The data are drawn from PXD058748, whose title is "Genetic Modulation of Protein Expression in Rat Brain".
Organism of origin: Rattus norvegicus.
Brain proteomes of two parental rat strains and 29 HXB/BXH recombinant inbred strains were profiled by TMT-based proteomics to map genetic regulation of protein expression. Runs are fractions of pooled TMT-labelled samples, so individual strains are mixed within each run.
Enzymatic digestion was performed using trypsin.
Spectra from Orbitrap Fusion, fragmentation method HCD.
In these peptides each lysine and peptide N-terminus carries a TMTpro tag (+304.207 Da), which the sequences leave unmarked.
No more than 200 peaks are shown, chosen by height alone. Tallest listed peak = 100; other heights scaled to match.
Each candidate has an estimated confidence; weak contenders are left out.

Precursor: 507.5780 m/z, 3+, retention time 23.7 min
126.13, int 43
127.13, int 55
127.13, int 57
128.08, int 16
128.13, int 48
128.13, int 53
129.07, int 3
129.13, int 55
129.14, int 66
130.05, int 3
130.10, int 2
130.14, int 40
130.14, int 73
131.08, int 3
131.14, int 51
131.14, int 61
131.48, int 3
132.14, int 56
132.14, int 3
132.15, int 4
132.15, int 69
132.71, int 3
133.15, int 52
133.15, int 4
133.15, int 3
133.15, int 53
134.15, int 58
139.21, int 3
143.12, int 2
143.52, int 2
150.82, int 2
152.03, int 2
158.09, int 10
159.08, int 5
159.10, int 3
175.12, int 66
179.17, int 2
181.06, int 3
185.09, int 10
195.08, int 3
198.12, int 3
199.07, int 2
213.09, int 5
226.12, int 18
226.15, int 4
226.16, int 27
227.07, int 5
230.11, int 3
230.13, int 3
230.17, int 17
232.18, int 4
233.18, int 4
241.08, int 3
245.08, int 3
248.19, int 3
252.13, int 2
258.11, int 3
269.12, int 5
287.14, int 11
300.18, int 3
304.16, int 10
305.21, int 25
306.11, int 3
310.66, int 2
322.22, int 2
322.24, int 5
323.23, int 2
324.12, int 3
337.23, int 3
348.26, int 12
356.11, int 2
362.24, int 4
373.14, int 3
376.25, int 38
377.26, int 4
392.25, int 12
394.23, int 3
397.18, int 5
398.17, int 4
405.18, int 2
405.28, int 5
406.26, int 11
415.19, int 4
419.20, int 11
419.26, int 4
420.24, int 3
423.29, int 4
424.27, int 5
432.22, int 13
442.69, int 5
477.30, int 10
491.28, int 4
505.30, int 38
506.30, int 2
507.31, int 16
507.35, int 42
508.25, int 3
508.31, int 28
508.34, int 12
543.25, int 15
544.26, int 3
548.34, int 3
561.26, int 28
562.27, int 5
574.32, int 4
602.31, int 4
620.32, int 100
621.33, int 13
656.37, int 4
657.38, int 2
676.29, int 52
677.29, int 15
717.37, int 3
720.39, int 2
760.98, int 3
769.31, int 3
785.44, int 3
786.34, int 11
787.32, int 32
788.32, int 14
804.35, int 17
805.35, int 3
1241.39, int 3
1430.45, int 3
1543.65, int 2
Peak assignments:
y1 +R	175.12
y2 +E	304.16
y3 +Q	432.22
y4 +E	561.26
y5 +D	676.29
y6 +Q	804.35
b1 +A	376.25
b2 +E	505.30
b3 +D	620.32
b4 +P	717.37
y1-NH3	158.09
y2-NH3	287.14
y3-NH3	415.19
y4-H2O	543.25
y6-H2O	786.34
y6-NH3	787.32
y7-NH3(2+)	442.69
b3-H2O	602.31
a1	348.26
a2	477.30
internal DP-CO	185.09
internal PQ-CO	198.12
internal DP	213.09
internal PQ	226.12
internal ED-H2O	227.07
internal EQ-CO	230.11
internal ED	245.08
internal EQ	258.11
internal QDE	373.14
whole tag	305.21
reporter ion	126.13
reporter ion	127.13
reporter ion	127.13
reporter ion	128.13
reporter ion	128.13
reporter ion	129.13
reporter ion	129.14
reporter ion	130.14
reporter ion	130.14
reporter ion	131.14
reporter ion	131.14
reporter ion	132.14
reporter ion	132.14
reporter ion	132.15
reporter ion	132.15
reporter ion	133.15
reporter ion	133.15
reporter ion	133.15
reporter ion	133.15
reporter ion	134.15
b1 iso1	377.26
b2 iso1	506.30
y4-H2O iso1	544.26
y4 iso1	562.27
b3 iso1	621.33
y5 iso1	677.29
y6-NH3 iso1	788.32
y6 iso1	805.35
Proposed sequence: AEDPQDEQER, 0.99
Calculated monoisotopic mass: 1519.7075 Da
Explained intensity: 80%
Precursor neutral mass: 1519.712 Da
Order taken from the database: none